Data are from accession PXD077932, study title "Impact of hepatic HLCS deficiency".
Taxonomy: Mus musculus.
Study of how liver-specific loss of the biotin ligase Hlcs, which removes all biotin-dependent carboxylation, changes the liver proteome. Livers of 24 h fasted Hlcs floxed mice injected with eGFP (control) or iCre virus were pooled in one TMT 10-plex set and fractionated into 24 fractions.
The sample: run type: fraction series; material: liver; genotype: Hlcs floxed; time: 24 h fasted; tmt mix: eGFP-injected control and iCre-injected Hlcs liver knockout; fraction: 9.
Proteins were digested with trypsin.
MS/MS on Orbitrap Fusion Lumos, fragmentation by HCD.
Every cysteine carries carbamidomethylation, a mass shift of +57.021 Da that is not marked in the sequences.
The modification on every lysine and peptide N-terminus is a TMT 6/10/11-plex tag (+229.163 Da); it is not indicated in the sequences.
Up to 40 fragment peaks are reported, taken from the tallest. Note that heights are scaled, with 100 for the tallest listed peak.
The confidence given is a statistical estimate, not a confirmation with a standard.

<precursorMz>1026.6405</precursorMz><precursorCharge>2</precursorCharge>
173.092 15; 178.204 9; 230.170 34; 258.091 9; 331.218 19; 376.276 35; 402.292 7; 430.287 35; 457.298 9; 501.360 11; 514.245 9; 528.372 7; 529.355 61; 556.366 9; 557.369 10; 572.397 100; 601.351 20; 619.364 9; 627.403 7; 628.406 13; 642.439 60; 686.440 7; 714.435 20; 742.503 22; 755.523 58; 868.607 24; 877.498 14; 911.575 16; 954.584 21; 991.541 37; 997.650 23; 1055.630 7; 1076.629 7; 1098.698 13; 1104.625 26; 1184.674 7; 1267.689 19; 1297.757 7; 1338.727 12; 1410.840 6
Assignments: 376.28 y1 +K, 572.40 y3 +PV, 742.50 y5 +GI, 954.58 y7 +PD, 1055.63 y8 +T, 1184.67 y9 +E, 1297.76 y10 +I, 1410.84 y11 +L, 331.22 b1 +T, 430.29 b2 +V, 529.36 b3 +V, 642.44 b4 +I, 755.52 b5 +L, 868.61 b6 +I, 997.65 b7 +E, 1098.70 b8 +T, 402.29 a2, 501.36 a3, 230.17 intact tag
Likeliest peptide: TVVILIETPDGIPVK (prob. 0.99)
PTMs: only the fixed ones; Formula: C90[13C]8H168N18[15N]2O26; Calculated monoisotopic mass: 2051.2648 Da; Error: +0.8 ppm; Intensity explained: 66%; Bonds covered: 11 of 14; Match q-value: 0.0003; From protein: Complement C3 (C3, P01027); Location: 163-177; Organism: Mus musculus; Order taken from the database: P9-D10, G11-I12, P13-V14